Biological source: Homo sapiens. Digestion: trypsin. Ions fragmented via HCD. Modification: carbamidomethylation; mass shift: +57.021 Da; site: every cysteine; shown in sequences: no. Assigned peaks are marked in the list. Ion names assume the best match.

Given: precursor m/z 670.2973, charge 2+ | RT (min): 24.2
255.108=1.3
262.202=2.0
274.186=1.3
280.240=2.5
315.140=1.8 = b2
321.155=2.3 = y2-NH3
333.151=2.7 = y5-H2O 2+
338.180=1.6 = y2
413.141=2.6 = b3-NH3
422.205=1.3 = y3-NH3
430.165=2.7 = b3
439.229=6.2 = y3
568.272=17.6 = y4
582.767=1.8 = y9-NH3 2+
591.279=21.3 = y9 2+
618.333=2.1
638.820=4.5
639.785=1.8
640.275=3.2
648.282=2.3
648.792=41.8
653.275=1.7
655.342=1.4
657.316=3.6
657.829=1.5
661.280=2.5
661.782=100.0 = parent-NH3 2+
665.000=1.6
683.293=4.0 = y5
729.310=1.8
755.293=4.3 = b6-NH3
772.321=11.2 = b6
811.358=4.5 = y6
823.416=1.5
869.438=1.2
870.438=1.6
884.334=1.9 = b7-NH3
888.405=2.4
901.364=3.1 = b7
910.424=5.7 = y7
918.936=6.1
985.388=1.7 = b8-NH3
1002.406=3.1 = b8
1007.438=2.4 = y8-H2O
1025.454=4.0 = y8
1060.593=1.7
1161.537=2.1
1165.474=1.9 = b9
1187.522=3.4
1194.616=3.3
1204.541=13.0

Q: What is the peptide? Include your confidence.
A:
1. (+43.01)-DRDVQDETYR - 0.99